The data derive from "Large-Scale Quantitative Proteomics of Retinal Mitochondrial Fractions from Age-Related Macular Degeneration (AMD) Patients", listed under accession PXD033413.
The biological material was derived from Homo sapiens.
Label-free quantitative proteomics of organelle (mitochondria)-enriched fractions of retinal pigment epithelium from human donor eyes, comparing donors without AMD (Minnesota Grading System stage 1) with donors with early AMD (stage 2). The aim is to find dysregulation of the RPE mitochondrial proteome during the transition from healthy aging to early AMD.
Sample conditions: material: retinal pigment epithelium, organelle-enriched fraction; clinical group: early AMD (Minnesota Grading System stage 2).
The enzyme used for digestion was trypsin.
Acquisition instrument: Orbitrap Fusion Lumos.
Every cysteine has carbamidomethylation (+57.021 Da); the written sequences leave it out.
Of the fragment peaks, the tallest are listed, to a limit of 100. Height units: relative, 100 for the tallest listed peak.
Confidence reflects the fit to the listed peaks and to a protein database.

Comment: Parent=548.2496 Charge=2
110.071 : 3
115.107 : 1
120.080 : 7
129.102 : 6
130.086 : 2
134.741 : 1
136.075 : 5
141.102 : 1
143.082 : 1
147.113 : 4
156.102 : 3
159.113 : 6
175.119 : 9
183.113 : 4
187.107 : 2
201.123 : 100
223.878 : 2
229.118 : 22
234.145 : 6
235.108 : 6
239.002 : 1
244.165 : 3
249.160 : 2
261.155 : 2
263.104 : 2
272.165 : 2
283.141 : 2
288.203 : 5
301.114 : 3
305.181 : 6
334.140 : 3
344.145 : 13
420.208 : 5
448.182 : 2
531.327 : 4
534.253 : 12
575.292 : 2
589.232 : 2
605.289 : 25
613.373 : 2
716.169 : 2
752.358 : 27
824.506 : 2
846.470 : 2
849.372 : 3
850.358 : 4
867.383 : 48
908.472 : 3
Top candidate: DLDFANDASK - 0.99
Formula: C46H70N12O19 | Mass error: -3.1 ppm | Matched intensity: 81% | From protein: Inositol 1,4,5-trisphosphate-gated calcium channel ITPR1 (ITPR1, Q14643) | Location: 442-451 | Protein's organism: Homo sapiens | Observed mass: 1094.485 Da | Order taken from the database: D1-L2
Ion assignments:
120.080 → imm. F
129.102 → y1-H2O
130.086 → y1-NH3
147.113 → y1
201.123 → a2
229.118 → b2
234.145 → y2
235.108 → internal DF-CO
263.104 → internal DF
301.114 → internal AND
305.181 → y3
334.140 → internal DFA
344.145 → b3
420.208 → y4
448.182 → internal DFAN
534.253 → y5
605.289 → y6
752.358 → y7
849.372 → y8-H2O
850.358 → y8-NH3
867.383 → y8